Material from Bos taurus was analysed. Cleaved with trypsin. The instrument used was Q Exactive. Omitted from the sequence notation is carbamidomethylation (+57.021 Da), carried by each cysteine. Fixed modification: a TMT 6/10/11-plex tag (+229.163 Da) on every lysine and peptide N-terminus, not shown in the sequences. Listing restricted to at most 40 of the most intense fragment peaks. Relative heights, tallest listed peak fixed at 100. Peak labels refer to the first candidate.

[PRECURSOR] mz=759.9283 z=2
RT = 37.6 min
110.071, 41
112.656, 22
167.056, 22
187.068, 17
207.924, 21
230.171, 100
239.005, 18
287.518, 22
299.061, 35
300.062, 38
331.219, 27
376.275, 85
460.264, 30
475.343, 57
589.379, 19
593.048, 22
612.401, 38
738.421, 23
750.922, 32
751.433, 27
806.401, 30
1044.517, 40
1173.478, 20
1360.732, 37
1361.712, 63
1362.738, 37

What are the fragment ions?
376.275 = y1+ +K | 475.343 = y2+ +V | 612.401 = y3+ +H | 331.219 = b1+ +T | 460.264 = b2+ +E | 806.401 = b6+ | 1044.517 = b8+ +TH | 750.922 = prec-H2O++ | 110.071 = imm H | 230.171 = whole tag

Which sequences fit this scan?
1. TEGSTTTHVK (confident, 99%)

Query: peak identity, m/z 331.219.
Peak m/z 331.219 -> b1+: the first residue (T), charge 1+.